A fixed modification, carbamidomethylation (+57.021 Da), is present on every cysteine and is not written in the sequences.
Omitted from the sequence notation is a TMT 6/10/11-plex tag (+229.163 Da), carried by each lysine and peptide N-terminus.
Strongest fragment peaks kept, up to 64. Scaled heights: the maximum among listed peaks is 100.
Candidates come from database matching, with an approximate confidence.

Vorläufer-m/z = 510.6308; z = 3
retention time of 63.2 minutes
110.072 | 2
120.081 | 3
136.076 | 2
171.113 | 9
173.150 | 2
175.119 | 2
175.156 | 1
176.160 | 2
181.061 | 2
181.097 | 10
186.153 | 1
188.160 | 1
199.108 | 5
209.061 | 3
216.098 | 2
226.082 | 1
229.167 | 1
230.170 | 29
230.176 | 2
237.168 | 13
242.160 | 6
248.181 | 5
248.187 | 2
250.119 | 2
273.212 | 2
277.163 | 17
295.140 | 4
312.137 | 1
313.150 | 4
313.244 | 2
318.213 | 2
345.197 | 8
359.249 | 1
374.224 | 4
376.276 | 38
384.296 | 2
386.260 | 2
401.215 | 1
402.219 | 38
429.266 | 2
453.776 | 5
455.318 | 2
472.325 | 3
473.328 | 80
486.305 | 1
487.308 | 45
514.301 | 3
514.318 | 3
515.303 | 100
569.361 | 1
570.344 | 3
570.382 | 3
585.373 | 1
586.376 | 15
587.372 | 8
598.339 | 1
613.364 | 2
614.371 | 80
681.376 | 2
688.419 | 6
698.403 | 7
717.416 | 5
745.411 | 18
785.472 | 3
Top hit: DGIVMPTNPK (near certain, 99%)
PTMs: only the fixed ones; Error: +1.1 ppm; Bonds covered: 9 of 9; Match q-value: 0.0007; From protein: Junctional adhesion molecule A (F11R, Q9Y624); Location: 169-178; Taxon: Homo sapiens; Precursor neutral mass: 1528.871 Da; Residues whose order the peaks leave open: none
Fragment annotation: 171.113 = int GI, 181.097 = int PT-H2O, 199.108 = int PT, 216.098 = int TN, 230.170 = tag ion, 237.168 = y2²⁺, 295.140 = int PTN-H2O, 313.150 = int PTN, 345.197 = b1, 359.249 = y1-NH3, 374.224 = a2, 376.276 = y1, 402.219 = b2, 455.318 = y2-H2O, 473.328 = y2, 487.308 = a3, 515.303 = b3, 569.361 = y3-H2O, 570.344 = y3-NH3, 586.376 = a4, 587.372 = y3, 614.371 = b4, 688.419 = y4, 717.416 = a5, 745.411 = b5, 785.472 = y5

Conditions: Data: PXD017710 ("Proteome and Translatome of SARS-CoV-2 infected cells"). The sample is from Homo sapiens. The sample: run type: fraction series; material: cells; fraction: 5. The proteins underwent trypsin digestion. Peptides were fragmented with HCD and the spectra were recorded on Q Exactive HF.